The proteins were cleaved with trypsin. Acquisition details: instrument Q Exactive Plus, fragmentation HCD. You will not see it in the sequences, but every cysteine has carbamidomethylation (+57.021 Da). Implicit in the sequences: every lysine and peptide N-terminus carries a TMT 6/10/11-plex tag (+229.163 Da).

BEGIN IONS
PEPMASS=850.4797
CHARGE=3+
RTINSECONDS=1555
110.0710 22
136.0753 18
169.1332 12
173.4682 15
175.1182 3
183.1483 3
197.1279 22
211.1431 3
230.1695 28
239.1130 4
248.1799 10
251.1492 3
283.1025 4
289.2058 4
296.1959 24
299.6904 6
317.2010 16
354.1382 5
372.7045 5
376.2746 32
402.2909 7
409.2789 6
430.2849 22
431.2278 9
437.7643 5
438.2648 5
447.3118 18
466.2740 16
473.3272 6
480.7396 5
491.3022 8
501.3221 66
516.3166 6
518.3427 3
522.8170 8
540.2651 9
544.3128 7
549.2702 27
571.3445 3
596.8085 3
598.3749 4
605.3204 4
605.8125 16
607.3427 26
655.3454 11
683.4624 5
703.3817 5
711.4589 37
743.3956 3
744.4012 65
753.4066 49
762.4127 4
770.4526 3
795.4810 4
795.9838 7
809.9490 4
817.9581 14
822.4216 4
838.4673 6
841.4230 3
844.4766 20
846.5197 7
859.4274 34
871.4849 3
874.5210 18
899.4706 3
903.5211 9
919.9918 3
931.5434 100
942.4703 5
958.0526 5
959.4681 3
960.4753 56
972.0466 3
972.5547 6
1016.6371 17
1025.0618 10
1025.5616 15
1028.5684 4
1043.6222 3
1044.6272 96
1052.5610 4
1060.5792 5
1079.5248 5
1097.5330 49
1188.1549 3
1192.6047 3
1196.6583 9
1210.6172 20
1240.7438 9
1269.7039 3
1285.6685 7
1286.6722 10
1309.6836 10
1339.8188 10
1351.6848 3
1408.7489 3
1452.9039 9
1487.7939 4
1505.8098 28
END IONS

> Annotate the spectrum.
376.27 = y1 +K | 447.31 = y2 +A | 607.34 = y3 +C | 744.40 = y4 +H | 372.70 = y4++ | 859.43 = y5 +D | 960.48 = y6 +T | 480.74 = y6++ | 1097.53 = y7 +H | 549.27 = y7++ | 1210.62 = y8 +L | 605.81 = y8++ | 1309.68 = y9 +V | 655.35 = y9++ | 1408.75 = y10 +V | 1505.81 = y11 +P | 753.41 = y11++ | 809.95 = y12++ +I | 838.47 = y13++ +G | 919.99 = y14++ +Y | 1025.06 = y16++ +PL | 1060.58 = y17++ +A | 317.20 = b1 +S | 430.28 = b2 +I | 501.32 = b3 +A | 598.37 = b4 +P | 711.46 = b5 +L | 874.52 = b6 +Y | 931.54 = b7 +G | 1044.63 = b8 +I | 1240.74 = b10 +PV | 1339.82 = b11 +V | 1452.90 = b12 +L | 795.48 = b13++ +H | 903.52 = b15++ +TD | 972.05 = b16++ +H | 841.42 = y5-H2O | 942.47 = y6-H2O | 1079.52 = y7-H2O | 540.27 = y7-H2O++ | 1192.60 = y8-H2O | 596.81 = y8-H2O++ | 1487.79 = y11-H2O | 289.21 = a1 | 402.29 = a2 | 473.33 = a3 | 683.46 = a5 | 1016.64 = a8 | 844.48 = precursor-H2O+++ | 169.13 = internal-PV-CO | 183.15 = internal-PL-CO | 197.13 = internal-PV | 211.14 = internal-PL | 239.11 = internal-HT | 251.15 = internal-LH | 296.20 = internal-PVV | 354.14 = internal-HTD | 409.28 = internal-IPVV | 431.23 = internal-PLYG | 544.31 = internal-PLYGI | 110.07 = imm H | 136.08 = imm Y | 230.17 = cleaved tag | 795.98 = b13++ isotope | 972.55 = b16++ isotope | 1025.56 = y16++ isotope

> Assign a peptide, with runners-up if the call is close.
SIAPLYGIPVVLHTDHCAK - confident

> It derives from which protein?
Fructose-bisphosphate aldolase (CTHT_0050360, G0SD09, Chaetomium thermophilum), residues 98 to 116.

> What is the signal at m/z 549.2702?
m/z 549.2702 is assigned as y7++, that is, the last 7 residues (HTDHCAK), charge 2+.

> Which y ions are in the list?
y1, y2, y3, y4, y5, y6, y7, y8, y9, y10, y11, y12, y13, y14, y16 and y17.

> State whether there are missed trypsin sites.
None.